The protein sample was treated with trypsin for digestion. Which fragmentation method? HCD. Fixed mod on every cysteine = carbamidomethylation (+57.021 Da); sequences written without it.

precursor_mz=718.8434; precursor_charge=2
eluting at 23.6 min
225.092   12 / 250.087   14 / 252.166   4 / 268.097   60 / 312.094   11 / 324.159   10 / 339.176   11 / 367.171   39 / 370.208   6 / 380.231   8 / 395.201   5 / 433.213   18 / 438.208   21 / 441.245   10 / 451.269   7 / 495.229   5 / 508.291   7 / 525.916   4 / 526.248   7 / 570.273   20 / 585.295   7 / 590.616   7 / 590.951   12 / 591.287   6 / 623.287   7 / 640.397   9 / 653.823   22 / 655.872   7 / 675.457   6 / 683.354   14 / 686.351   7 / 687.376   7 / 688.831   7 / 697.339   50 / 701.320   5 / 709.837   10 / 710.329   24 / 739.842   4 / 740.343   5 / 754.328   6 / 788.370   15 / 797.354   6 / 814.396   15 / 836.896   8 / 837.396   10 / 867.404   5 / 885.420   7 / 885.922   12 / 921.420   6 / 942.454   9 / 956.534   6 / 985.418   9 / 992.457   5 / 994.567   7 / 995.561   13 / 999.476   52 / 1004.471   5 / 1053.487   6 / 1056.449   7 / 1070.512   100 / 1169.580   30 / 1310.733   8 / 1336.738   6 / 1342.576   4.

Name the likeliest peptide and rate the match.
[Carbamyl]-SHVAGQMLHGGGSR
Probability: 99%

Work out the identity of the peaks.
339.176: a3; 367.171: b3; 433.213: y5; 438.208: b4; 495.229: b5; 570.273: y6; 585.295: y12^2; 623.287: b6; 653.823: y13^2; 683.354: y7; 709.837: p-H2O^2; 710.329: p-NH3^2; 754.328: b7; 814.396: y8; 867.404: b8; 942.454: y9; 999.476: y10; 1004.471: b9; 1053.487: y11-NH3; 1070.512: y11; 1169.580: y12